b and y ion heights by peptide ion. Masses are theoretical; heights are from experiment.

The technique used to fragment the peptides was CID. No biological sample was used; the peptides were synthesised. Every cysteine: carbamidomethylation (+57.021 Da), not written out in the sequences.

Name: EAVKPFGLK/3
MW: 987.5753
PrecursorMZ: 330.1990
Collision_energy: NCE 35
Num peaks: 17
130.60 1 y2++
159.11 1 y3++
260.20 1 y2
263.16 1 b5++
300.16 1 b3
317.22 24 y3
345.22 62 y6++
365.20 1 b7++
394.76 100 y7++
421.74 1 b8++
428.25 1 b4
430.27 3 y8++
464.29 6 y4
561.34 15 y5
689.43 1 y6
729.39 1 b7
788.50 1 y7

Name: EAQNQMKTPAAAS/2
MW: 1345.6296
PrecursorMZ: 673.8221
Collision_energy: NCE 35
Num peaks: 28
201.09 1 b2
248.12 1 y3
319.16 1 y4
323.18 1 y7++
329.15 2 b3
416.21 26 y5
443.19 2 b4
466.22 1 b8++
509.75 1 y10++
517.26 11 y6
550.26 4 b10++
571.25 13 b5
573.78 8 y11++
585.78 27 b11++
609.30 1 y12++
621.30 100 b12++
645.36 15 y7
702.29 11 b6
776.40 18 y8
830.38 7 b7
904.46 3 y9
931.43 29 b8
1018.50 6 y10
1028.48 1 b9
1099.52 8 b10
1146.56 1 y11
1170.56 6 b11
1241.59 1 b12

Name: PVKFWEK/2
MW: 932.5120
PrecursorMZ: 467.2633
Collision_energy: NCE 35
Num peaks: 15
147.11 7 y1
197.13 22 b2
276.16 5 y2
305.16 1 y4++
325.22 8 b3
369.20 9 y5++
394.21 4 b6++
418.74 9 y6++
462.23 4 y3
472.29 5 b4
609.30 44 y4
658.37 7 b5
737.40 100 y5
787.41 31 b6
836.47 15 y6

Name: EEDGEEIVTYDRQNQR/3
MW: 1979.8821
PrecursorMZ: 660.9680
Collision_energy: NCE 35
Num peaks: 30
209.11 1 y3++
259.09 2 b2
273.14 1 y4++
303.18 1 y2
351.19 1 y5++
374.12 1 b3
408.71 5 y6++
417.22 1 y3
431.14 3 b4
490.24 13 y7++
540.76 31 y8++
545.28 1 y4
560.18 1 b5
590.30 73 y9++
646.84 43 y10++
701.38 1 y5
711.36 100 y11++
718.81 1 b12++
775.88 16 y12++
782.84 1 b13++
802.31 1 b7
804.39 19 y13++
816.41 1 y6
861.91 29 y14++
901.38 1 b8
903.89 1 b15++
979.47 1 y7
1002.43 1 b9
1165.49 1 b10
1280.52 1 b11

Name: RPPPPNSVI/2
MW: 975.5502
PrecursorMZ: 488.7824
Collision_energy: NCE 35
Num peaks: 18
231.17 2 y2
254.16 16 b2
273.16 1 b5++
318.20 1 y3
330.18 1 b6++
351.21 1 b3
373.70 8 b7++
423.24 100 b8++
432.25 1 y4
448.27 1 b4
529.30 1 y5
545.32 1 b5
626.35 1 y6
659.36 1 b6
723.40 15 y7
746.39 6 b7
820.46 1 y8
845.46 8 b8